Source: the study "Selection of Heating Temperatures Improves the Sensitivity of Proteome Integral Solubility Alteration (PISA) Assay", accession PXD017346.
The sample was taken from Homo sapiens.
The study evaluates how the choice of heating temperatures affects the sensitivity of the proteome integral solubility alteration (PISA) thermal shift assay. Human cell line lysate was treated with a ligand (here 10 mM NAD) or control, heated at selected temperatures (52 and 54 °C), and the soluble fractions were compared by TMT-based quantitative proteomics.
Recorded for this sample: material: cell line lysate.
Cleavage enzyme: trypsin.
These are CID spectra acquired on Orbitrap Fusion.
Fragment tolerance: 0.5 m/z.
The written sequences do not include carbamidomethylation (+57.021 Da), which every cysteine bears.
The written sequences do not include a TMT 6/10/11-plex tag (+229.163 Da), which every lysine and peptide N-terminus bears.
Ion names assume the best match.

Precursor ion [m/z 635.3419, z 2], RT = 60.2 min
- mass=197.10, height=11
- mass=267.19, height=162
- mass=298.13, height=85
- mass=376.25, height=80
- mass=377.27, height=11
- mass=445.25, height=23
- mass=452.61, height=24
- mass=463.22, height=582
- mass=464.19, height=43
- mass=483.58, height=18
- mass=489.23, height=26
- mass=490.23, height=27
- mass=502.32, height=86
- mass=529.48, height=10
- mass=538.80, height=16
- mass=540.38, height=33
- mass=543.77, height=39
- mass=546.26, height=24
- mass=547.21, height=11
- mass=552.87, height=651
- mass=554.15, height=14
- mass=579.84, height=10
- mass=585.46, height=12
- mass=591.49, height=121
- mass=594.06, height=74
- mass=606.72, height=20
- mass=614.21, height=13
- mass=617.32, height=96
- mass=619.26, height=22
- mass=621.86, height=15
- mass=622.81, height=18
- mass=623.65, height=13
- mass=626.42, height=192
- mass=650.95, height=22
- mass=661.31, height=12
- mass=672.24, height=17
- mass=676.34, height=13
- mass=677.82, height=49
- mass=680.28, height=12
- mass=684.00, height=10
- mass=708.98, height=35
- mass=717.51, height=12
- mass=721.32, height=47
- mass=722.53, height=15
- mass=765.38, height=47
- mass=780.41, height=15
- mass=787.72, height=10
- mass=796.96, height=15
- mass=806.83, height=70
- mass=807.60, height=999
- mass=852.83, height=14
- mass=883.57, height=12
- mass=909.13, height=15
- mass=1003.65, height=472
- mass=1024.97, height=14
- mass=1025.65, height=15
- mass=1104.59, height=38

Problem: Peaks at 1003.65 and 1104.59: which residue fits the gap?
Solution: The distance between the peaks is 100.94, which fits the residue mass of threonine (T), 101.05.

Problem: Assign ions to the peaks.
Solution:
  267.19 y(2)
  445.25 y(4)-H2O
  463.22 y(4)
  464.19 y(4) iso1
  490.23 b(2)
  591.49 a(3)
  619.26 b(3)
  626.42 precursor-H2O++
  807.60 b(5)
  1003.65 b(7)
  1104.59 b(8)

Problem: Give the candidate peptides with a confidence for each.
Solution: IFEGMPVTF, probability 0.99

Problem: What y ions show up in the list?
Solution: y2 and y4.